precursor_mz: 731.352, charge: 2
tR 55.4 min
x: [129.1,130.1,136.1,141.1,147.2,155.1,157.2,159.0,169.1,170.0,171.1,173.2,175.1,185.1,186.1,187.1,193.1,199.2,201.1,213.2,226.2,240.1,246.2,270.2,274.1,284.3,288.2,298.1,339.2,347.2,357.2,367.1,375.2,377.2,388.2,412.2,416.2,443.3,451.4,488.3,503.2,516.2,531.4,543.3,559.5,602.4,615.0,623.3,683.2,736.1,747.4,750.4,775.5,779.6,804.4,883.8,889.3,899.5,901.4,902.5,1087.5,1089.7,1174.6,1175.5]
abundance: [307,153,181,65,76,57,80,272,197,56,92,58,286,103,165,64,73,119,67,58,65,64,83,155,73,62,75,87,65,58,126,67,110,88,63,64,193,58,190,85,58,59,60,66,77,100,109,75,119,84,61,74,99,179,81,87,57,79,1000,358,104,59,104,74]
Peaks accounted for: y2 +AR = 246.2; y4 +AV = 416.2; y5 +D = 531.4; y7 +SE = 747.4; y8 +G = 804.4; y9 +P = 901.4; y9^2 = 451.4; y10 +W = 1087.5; y11 +S = 1174.6; b3 +SSI = 288.2; b4 +S = 375.2; b3-H2O = 270.2; b4-H2O = 357.2; b5-H2O = 543.3; a2 = 147.2; a4 = 347.2; b2 or y1 = 175.1; imm. W = 159.0; y9 13C = 902.5; y11 13C = 1175.5
Rank 1: SSISWPGSEDAVAR, 99%
Theoretical neutral mass: 1460.6896 Da
Organism: Mycolicibacterium smegmatis

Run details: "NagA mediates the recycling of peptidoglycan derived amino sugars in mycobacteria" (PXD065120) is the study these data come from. Sample from Mycolicibacterium smegmatis. Proteins were proteolysed with trypsin. The mass spectrometer used for acquisition was Orbitrap Fusion. MS2 resolution: low (0.5 m/z tolerance).